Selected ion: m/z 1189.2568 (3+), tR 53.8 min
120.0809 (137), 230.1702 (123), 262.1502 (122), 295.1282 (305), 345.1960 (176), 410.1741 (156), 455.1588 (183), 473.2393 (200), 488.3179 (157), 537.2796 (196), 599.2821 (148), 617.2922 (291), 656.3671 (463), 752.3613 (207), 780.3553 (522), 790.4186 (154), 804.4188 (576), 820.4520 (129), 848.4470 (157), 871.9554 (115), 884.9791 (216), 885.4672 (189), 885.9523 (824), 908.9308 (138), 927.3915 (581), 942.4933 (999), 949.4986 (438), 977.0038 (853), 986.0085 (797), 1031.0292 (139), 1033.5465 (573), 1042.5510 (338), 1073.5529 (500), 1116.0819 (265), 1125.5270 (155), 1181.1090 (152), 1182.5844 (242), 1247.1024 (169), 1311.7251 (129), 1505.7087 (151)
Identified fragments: y(2) +SR = 262.1502, y(4) +LL = 488.3179, y(8) = 848.4470, y(10) +PQ = 1073.5529, y(10) 2+ = 537.2796, y(14) = 1505.7087, b(9) = 1311.7251, b(9) 2+ = 656.3671, b(12) 2+ +LSQ = 820.4520, b(13) 2+ +E = 884.9791, b(14) 2+ +E = 949.4986, b(15) 2+ +Y = 1031.0292, b(18) 2+ +STD = 1182.5844, b(19) 2+ +E = 1247.1024, int(MLDL) = 473.2393, whole tag = 230.1702
Leading candidate: [TMT6plex]-RPNLLEMLDLSQEEYSTDEPQSSADLLSR
P(correct): 90%
Formula: C148[13C]4H246N39[15N]O56S; Theoretical neutral mass: 3564.7457 Da; Mass error: +0.8 ppm; Matched intensity: 29%; Cleavages seen: 10 of 28; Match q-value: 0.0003; Measured neutral mass: 3564.749 Da; Residues whose order the peaks leave open: R1-D9, L10-Q12, S16-D18, P20-Q21, S22-D25, S28-R29

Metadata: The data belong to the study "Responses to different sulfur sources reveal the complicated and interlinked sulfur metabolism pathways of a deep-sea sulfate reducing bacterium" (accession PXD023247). Biological source: Oceanidesulfovibrio marinus. Experimental condition: run type: fraction series; strain: CS1; material: cells. Digestion: trypsin. The fragmentation method was HCD, and the measurements were made on Q Exactive Plus.